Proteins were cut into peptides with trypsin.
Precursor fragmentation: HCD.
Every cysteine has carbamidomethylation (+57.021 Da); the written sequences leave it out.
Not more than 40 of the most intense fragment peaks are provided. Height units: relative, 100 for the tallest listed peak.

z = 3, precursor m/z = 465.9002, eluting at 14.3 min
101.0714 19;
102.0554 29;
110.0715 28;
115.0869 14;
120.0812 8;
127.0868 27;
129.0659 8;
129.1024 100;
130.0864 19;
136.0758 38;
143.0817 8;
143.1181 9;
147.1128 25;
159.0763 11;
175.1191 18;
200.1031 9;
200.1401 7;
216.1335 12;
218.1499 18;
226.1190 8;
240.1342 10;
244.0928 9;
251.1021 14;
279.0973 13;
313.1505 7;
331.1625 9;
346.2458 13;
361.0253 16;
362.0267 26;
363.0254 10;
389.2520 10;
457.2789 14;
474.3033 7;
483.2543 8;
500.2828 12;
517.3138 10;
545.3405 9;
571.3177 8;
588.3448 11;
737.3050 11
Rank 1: SKDYAGDAAQK[Carbamyl]AK - 85%; alternatively anything else - 15%
Monoisotopic mass: 1394.6790 Da
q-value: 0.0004
Precursor neutral mass: 1394.679 Da
Annotation: 101.0714 = Imm-Q, 129.1024 = y1-H2O, 130.0864 = y1-NH3, 136.0758 = Imm-Y, 147.1128 = y1, 200.1401 = y2-H2O, 216.1335 = b2, 218.1499 = y2, 244.0928 = internal AGD, 313.1505 = b3-H2O, 331.1625 = b3, 389.2520 = y3, 500.2828 = y4-NH3, 517.3138 = y4, 571.3177 = y5-NH3, 588.3448 = y5, 737.3050 = b7